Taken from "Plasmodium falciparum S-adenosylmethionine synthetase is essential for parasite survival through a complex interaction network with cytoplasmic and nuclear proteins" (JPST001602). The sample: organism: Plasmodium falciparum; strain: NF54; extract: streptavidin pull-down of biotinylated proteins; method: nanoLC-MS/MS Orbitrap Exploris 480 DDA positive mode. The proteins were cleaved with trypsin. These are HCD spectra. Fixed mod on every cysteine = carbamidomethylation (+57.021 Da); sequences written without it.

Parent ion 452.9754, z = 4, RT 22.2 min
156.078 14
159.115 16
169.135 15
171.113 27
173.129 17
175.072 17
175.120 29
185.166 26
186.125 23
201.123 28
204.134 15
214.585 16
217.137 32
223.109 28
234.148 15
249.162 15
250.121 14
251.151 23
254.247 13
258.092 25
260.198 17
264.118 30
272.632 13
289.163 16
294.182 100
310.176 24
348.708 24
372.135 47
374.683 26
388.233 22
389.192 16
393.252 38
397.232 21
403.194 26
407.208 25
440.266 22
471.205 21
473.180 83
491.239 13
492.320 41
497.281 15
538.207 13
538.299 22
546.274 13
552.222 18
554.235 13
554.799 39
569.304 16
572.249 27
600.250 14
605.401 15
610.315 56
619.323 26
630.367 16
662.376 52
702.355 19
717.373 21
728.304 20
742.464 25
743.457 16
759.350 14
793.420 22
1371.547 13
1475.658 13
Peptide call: TPCNVEDNHHIVVFK
Match probability: 99%
PTMs: only the fixed ones
Chemical formula: C79H121N23O24S
Monoisotopic mass: 1807.8676 Da
Mass error: +2.7 ppm
Backbone bonds with an ion: 10 of 14
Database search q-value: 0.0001
Neutral mass: 1807.872 Da
Identified fragments: 294.182 y2; 393.252 y3; 492.320 y4; 605.401 y5; 742.464 y6; 440.266 y7++; 497.281 y8++; 554.799 y9++; 619.323 y10++; 473.180 b4; 572.249 b5; 610.315 y10-H2O++; 717.373 y12-NH3++; 554.235 b5-H2O; 171.113 a2; 372.135 int. PCN; 471.205 int. PCNV; 600.250 int. PCNVE